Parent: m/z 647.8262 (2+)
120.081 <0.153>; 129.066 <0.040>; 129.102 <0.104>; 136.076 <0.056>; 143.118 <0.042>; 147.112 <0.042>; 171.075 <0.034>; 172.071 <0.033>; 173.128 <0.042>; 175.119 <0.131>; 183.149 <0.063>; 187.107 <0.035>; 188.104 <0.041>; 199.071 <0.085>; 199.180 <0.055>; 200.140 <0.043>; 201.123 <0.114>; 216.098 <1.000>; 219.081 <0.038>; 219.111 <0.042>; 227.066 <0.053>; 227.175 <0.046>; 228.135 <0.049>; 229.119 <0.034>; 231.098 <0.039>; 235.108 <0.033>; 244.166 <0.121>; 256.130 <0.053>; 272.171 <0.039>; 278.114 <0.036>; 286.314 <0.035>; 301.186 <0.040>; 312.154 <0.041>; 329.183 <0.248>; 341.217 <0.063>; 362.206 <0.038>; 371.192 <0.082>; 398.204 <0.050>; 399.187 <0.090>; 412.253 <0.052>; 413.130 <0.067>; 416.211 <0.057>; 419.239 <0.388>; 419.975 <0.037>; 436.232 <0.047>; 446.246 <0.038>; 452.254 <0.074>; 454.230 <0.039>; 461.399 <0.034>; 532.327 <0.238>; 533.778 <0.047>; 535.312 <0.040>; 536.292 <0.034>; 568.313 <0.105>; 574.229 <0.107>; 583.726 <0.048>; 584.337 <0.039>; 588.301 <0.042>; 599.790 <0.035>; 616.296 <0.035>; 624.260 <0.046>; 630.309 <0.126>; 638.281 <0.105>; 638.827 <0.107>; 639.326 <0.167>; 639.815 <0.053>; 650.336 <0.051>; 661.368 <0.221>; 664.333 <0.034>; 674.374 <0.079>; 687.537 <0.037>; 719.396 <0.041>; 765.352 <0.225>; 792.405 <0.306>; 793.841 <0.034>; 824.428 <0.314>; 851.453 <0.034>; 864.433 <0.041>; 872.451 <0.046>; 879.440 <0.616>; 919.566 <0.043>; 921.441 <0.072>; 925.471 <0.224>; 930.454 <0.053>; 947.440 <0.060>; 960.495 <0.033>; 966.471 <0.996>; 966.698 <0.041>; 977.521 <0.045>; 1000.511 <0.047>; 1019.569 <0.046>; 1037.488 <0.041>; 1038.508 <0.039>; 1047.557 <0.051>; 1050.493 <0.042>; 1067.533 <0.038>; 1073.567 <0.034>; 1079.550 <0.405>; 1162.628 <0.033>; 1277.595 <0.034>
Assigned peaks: 175.119 = y1 +R, 419.239 = y3 +PF, 532.327 = y4 +L, 661.368 = y5 +E, 792.405 = y6 +M, 879.440 = y7 +S, 966.471 = y8 +S, 1079.550 = y9 +L, 216.098 = b2 +TN, 329.183 = b3 +L, 416.211 = b4 +S, 588.301 = y10-H2O++, 199.071 = b2-NH3, 312.154 = b3-NH3, 398.204 = b4-H2O, 399.187 = b4-NH3, 188.104 = a2, 301.186 = a3, 638.827 = precursor-H2O++, 173.128 = LS-CO internal, 200.140 = NL-CO internal, 201.123 = LS internal, 219.081 = SM internal, 228.135 = NL internal, 120.081 = imm(F), 639.326 = precursor-H2O++ M+1
Match: TNLSSMELPFR, high
Modifications: none
Theoretical neutral mass: 1293.6387 Da
Mass error: -0.7 ppm
Matched intensity: 57%
Bonds covered: 8 of 10
Residues the ladder does not order: T1-N2, P9-F10

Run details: Sample details: run type: standard. Acquired with HCD fragmentation. Material: synthetic peptides.